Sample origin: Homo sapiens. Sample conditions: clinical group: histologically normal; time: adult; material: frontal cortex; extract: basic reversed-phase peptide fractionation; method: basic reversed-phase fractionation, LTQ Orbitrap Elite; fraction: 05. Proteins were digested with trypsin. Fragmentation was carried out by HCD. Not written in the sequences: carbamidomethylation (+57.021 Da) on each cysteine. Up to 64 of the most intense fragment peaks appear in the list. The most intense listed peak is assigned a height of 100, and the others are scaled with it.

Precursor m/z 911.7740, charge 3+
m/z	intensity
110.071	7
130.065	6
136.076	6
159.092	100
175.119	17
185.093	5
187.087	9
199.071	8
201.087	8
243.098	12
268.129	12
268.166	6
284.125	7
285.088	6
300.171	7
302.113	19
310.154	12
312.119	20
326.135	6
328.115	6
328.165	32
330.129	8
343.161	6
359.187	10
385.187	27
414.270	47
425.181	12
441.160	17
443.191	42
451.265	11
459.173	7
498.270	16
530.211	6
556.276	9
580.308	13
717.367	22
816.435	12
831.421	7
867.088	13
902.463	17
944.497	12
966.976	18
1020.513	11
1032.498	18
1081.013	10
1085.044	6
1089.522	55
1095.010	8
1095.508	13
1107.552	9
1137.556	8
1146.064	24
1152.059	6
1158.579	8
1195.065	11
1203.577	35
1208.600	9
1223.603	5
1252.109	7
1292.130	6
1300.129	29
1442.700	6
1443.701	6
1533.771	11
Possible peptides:
  (ac)-VWDLNMENRPIETYQVHDYLR: highly likely
Elemental formula: C122H181N33O37S
Precursor error: -0.6 ppm
Bonds covered: 9 of 20
Taxon: Homo sapiens
Observed mass: 2732.300 Da
Annotation: {"110.071": "Imm-H", "136.076": "Imm-Y", "159.092": "Imm-W", "175.119": "y1", "300.171": "a2", "302.113": "internal-WD", "310.154": "b2-H2O", "328.165": "b2", "343.161": "internal-DLN", "425.181": "b3-H2O", "443.191": "b3", "451.265": "y3", "556.276": "b4", "902.463": "y14 2+", "966.976": "y15 2+", "1032.498": "y16 2+", "1081.013": "y17-NH3 2+", "1089.522": "y17 2+", "1137.556": "y18-NH3 2+", "1146.064": "y18 2+", "1195.065": "y19-NH3 2+", "1203.577": "y19 2+", "1533.771": "y12"}